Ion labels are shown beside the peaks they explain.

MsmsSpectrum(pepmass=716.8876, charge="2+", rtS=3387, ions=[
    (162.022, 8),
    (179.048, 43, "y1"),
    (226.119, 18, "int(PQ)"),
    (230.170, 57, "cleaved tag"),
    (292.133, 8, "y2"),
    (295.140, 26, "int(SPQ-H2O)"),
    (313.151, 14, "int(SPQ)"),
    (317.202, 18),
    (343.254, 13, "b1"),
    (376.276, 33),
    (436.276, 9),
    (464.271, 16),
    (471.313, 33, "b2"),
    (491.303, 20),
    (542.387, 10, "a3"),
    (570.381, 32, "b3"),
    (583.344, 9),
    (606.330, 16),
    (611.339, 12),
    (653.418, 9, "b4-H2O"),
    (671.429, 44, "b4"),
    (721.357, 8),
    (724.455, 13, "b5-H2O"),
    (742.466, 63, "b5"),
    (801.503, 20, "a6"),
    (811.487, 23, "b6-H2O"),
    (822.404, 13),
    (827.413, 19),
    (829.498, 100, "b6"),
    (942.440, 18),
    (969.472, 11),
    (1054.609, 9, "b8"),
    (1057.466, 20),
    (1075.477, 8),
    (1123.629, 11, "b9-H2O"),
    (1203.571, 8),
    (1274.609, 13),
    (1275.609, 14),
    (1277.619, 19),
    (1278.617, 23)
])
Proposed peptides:
1) (tmt)-LQVTASPQSLC(cam), 99%
PTMs: a TMT 6/10/11-plex tag on the N-terminus and carbamidomethylation on C11
Theoretical neutral mass: 1431.7595 Da
Precursor mass error: +0.8 ppm
Intensity explained: 63%
Bonds covered: 9 of 10
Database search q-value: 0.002
Neutral mass: 1431.761 Da
Cleavage: one end was not made by the enzyme

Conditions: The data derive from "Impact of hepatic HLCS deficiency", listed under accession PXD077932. The sample derives from Mus musculus. Conditions of this sample: run type: fraction series; material: liver; genotype: Hlcs floxed; time: 24 h fasted; tmt mix: eGFP-injected control and iCre-injected Hlcs liver knockout; fraction: 3. Proteins were cut into peptides with trypsin. Spectra from Orbitrap Fusion Lumos, fragmentation method HCD.